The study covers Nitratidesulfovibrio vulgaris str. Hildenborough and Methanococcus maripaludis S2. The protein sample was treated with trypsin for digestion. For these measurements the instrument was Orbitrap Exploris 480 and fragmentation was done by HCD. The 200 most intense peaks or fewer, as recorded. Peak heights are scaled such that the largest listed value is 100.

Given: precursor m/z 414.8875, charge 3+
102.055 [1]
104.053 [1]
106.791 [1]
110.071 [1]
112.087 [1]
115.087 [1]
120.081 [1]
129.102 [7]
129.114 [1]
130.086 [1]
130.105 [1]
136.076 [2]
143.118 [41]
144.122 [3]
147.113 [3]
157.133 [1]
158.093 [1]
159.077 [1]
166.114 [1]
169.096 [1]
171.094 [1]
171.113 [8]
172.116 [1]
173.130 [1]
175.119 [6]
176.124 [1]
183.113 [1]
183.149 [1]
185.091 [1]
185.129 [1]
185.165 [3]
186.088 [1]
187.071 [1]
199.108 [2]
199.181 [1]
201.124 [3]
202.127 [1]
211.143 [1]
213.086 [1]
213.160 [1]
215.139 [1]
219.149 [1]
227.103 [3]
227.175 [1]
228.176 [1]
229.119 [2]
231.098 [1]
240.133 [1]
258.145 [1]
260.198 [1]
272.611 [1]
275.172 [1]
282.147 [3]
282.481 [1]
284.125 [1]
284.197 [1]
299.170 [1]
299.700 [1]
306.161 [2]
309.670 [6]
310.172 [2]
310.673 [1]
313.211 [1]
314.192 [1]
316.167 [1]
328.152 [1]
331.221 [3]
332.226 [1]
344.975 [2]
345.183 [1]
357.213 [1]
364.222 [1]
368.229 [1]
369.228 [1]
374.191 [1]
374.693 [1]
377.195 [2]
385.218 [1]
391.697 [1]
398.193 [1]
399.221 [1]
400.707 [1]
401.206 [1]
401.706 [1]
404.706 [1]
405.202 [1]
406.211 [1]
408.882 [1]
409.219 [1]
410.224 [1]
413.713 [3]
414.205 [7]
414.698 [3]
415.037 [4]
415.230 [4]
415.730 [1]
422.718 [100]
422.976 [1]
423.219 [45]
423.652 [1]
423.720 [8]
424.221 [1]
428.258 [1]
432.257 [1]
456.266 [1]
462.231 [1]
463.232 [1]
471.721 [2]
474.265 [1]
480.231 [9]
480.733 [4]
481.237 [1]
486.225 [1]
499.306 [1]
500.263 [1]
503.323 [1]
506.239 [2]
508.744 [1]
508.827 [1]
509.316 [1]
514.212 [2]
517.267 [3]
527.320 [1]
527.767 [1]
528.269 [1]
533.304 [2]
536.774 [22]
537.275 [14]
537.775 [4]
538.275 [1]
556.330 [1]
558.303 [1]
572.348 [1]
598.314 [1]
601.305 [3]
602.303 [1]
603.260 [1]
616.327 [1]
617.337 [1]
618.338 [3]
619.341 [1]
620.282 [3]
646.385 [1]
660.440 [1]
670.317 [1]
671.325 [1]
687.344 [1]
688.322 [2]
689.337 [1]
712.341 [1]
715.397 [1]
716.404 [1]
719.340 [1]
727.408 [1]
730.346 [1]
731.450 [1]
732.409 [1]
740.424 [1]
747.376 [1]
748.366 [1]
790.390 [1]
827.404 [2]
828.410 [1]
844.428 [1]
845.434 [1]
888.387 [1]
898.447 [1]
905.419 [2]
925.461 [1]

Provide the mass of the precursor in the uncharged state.
The value is 1241.641 Da, the product of (m/z − 1.00728) and 3.

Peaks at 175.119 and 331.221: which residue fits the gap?
With a residue mass of 156.101, arginine (R) matches the gap of 156.102.

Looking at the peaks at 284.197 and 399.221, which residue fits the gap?
Gap 115.024: aspartate (D), residue mass 115.027.

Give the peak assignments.
175.119 -> y1 +R, 331.221 -> y2 +R, 166.114 -> y2(2+), 618.338 -> y5 +TGE, 309.670 -> y5(2+), 747.376 -> y6 +E, 374.191 -> y6(2+), 844.428 -> y7 +P, 422.718 -> y7(2+), 480.231 -> y8(2+) +D, 536.774 -> y9(2+) +L, 171.113 -> b2 +GI, 284.197 -> b3 +L, 399.221 -> b4 +D, 158.093 -> y1-NH3, 313.211 -> y2-H2O, 314.192 -> y2-NH3, 500.263 -> y4-NH3, 601.305 -> y5-NH3, 730.346 -> y6-NH3, 827.404 -> y7-NH3, 471.721 -> y8-NH3(2+), 527.767 -> y9-H2O(2+), 143.118 -> a2, 408.882 -> prec-H2O(3+), 159.077 -> internal TG, 185.091 -> internal DP-CO, 187.071 -> internal GE, 199.108 -> internal PE-CO, 199.181 -> internal IL-CO, 201.124 -> internal LD-CO, 213.086 -> internal DP, 227.103 -> internal PE, 227.175 -> internal IL, 229.119 -> internal LD, 231.098 -> internal ET, 328.152 -> internal PET, 514.212 -> internal PETGE, 670.317 -> internal PETGER, 102.055 -> Imm-E, 112.087 -> Imm-R-NH3, 129.114 -> Imm-R, 144.122 -> a2 13C, 172.116 -> b2 13C, 176.124 -> y1 13C, 202.127 -> internal LD-CO 13C, 310.172 -> y5(2+) 13C, 310.673 -> y5(2+) 13C2, 332.226 -> y2 13C, 374.693 -> y6(2+) 13C, 409.219 -> prec-H2O(3+) 13C, 423.219 -> y7(2+) 13C, 423.720 -> y7(2+) 13C2, 424.221 -> y7(2+) 13C3, 480.733 -> y8(2+) 13C, 481.237 -> y8(2+) 13C2, 528.269 -> y9-H2O(2+) 13C, 537.275 -> y9(2+) 13C, 537.775 -> y9(2+) 13C2, 538.275 -> y9(2+) 13C3, 602.303 -> y5-NH3 13C, 619.341 -> y5 13C, 671.325 -> internal PETGER 13C, 828.410 -> y7-NH3 13C, 845.434 -> y7 13C

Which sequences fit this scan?
GILDPETGERR (confidence 99%)

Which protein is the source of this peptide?
Phosphoribosylformylglycinamidine synthase subunit PurL (purL, Q6M0T9, Methanococcus maripaludis), residues 201 to 211.

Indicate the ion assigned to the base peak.
The peak at m/z 422.718 comes from y7(2+), that is, the last 7 residues (PETGERR), charge 2+.

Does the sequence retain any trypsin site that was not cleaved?
Cleavage did not occur after R10; the total is 1.

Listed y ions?
y1, y2, y5, y6, y7, y8 and y9.